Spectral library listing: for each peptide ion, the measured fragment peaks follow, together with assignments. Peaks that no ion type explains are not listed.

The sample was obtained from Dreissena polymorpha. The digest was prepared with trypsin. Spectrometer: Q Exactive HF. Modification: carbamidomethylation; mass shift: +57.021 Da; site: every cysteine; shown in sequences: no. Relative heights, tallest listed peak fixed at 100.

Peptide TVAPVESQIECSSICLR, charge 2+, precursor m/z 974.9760
<173.13, 22> <a2>
<175.12, 22> <y1>
<201.12, 54> <b2>
<272.16, 13> <b3>
<326.17, 56> <internal PVE>
<369.22, 20> <b4>
<397.21, 46> <internal APVE>
<413.20, 15> <internal PVES>
<448.23, 36> <y3>
<895.41, 41> <y7>
<1024.46, 76> <y8>
<1137.53, 77> <y9>
<1265.59, 17> <y10>
<1352.63, 100> <y11>
<1481.66, 45> <y12>
<1677.80, 56> <y14>
P(correct): 0.99

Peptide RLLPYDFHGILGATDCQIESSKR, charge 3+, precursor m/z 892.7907
<195.09, 5> <internal HG>
<342.16, 6> <internal FHG>
<383.27, 6> <b3>
<521.78, 32> <b8++>
<550.29, 100> <b9++>
<606.32, 7> <y5>
<606.83, 18> <b10++>
<607.33, 23> <b10++ iso1>
<663.37, 6> <b11++>
<691.88, 5> <b12++>
<758.42, 56> <b6>
<905.50, 38> <b7>
<1007.49, 21> <y8>
<1122.53, 9> <y9>
<1223.57, 17> <y10>
<1294.60, 9> <y11>
<1351.63, 58> <y12>
<1464.70, 37> <y13>
<1634.81, 7> <y15>
P(correct): 0.99

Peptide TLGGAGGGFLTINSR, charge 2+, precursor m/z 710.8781
<120.08, 67> <Imm-F>
<175.12, 30> <y1>
<186.09, 6> <internal GGA>
<187.14, 100> <a2>
<200.14, 6> <internal IN-CO>
<215.14, 23> <b2>
<228.13, 7> <internal IN>
<376.19, 8> <y3>
<489.28, 6> <y4>
<590.32, 31> <y5>
<703.41, 21> <y6>
<850.48, 7> <y7>
<907.49, 16> <y8>
<964.51, 19> <y9>
<1021.53, 57> <y10>
<1092.58, 16> <y11>
<1149.60, 16> <y12>
<1206.62, 58> <y13>
P(correct): 0.99

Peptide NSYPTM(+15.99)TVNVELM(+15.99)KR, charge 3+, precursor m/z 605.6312
<136.08, 100> <Imm-Y>
<171.11, 18> <internal PT-CO>
<174.09, 35> <a2>
<175.12, 28> <y1>
<184.07, 6> <b2-H2O>
<199.11, 13> <internal PT>
<201.12, 4> <internal TV>
<202.08, 30> <b2>
<249.09, 7> <internal TM(+15.99)>
<303.21, 6> <y2>
<328.13, 7> <internal PTM(+15.99)-H2O>
<346.14, 6> <internal PTM(+15.99)>
<347.13, 17> <b3-H2O>
<348.12, 5> <b3-NH3>
<365.14, 18> <b3>
<386.25, 4> <y3-CH4SO>
<447.19, 4> <internal PTM(+15.99)T>
<499.34, 5> <y4-CH4SO>
<563.33, 15> <y4>
<626.82, 5> <y10++>
<628.38, 17> <y5-CH4SO>
<645.34, 5> <y11-CH4SO++>
<677.36, 5> <y11++>
<692.38, 20> <y5>
<693.87, 19> <y12-CH4SO++>
<725.87, 11> <y12++>
<727.45, 5> <y6-CH4SO>
<791.44, 6> <y6>
<841.49, 39> <y7-CH4SO>
<888.46, 5> <y7-NH3>
<905.49, 32> <y7>
<940.56, 11> <y8-CH4SO>
<1004.56, 11> <y8>
<1041.60, 22> <y9-CH4SO>
<1105.62, 5> <y9>
P(correct): 0.99